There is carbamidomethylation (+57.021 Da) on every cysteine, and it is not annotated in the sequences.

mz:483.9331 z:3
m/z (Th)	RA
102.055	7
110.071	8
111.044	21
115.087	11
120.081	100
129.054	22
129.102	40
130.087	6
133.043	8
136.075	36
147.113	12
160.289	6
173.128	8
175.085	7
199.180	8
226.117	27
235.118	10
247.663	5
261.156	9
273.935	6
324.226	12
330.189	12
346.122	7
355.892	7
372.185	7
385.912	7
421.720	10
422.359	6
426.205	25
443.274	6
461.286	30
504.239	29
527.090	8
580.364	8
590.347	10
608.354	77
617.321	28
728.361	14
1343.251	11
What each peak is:
- 120.08: immonium F
- 608.35: b5
- 129.10: y1-H2O
- 461.29: b4
- 504.24: y4
- 617.32: y5
- 226.12: internal-PQ
- 728.36: y6-NH3
- 330.19: b3-H2O
- 324.23: internal-PLL
- 147.11: y1
- 590.35: b5-H2O
- 235.12: b2
- 421.72: y7 2+
- 261.16: y2
- 110.07: immonium H
- 372.19: y3-NH3
- 443.27: b4-H2O
- 130.09: y1-NH3
Top candidate: HPLLFPQIDQNK
Confidence in the match: 99%
Modified residues: none
Elemental formula: C67H104N18O18
Monoisotopic mass: 1448.7776 Da
Backbone bonds with an ion: 7 of 11
Measured neutral mass: 1448.777 Da

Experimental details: The sample derives from Paramecium tetraurelia. The study asks how the Paramecium PiggyMac (Pgm) domesticated transposase and its PgmL partners are targeted during programmed DNA elimination. Proximity labelling proteomes of Pgm and PgmL4a revealed condensin I subunits, and immunoprecipitations of a developmental condensin tested its physical links to the cleavage machinery. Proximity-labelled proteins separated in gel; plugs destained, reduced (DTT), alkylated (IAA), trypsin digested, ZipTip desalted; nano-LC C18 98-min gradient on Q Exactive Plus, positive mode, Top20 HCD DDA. enzyme=trypsin.